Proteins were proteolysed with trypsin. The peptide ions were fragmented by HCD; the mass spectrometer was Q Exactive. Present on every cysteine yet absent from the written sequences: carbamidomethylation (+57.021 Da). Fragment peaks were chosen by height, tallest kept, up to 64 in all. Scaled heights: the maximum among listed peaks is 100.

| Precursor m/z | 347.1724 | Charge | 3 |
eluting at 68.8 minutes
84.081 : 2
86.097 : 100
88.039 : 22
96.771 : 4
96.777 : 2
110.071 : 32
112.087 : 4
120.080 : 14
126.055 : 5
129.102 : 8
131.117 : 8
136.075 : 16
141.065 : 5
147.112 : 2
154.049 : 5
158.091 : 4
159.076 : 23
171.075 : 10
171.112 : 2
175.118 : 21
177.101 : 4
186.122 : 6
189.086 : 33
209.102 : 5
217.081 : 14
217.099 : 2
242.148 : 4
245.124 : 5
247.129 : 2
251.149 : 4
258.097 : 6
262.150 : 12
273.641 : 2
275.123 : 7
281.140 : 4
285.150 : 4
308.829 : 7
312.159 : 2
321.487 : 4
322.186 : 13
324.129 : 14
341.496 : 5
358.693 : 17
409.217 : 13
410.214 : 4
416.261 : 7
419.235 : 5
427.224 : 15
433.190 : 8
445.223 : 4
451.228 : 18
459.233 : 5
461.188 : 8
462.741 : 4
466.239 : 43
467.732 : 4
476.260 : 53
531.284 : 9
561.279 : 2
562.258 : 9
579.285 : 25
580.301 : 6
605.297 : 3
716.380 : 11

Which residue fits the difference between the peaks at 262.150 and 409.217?
The difference is 147.067, which corresponds to phenylalanine (F), residue mass 147.068.

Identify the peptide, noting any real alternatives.
DAHHLGFSR [0.99]

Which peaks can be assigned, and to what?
{"imm. L/I": 86.097, "y4": 466.239, "imm. H": 110.071, "a2": 159.076, "a1": 88.039, "y1": 175.118, "y6 2+": 358.693, "y7 2+": 427.224, "b3": 324.129, "imm. F": 120.080, "y3": 409.217, "y2": 262.150, "y6": 716.380, "b4": 461.188, "a4": 433.190, "y8 3+": 308.829, "int(HH)": 275.123, "y2-NH3": 245.124, "p-NH3 3+": 341.496, "int(AH)": 209.102, "int(HL)": 251.149, "y1-NH3": 158.091, "y7 3+": 285.150, "imm. R-NH3": 112.087, "y8 2+": 462.741, "int(LG)": 171.112, "int(HH-CO)": 247.129}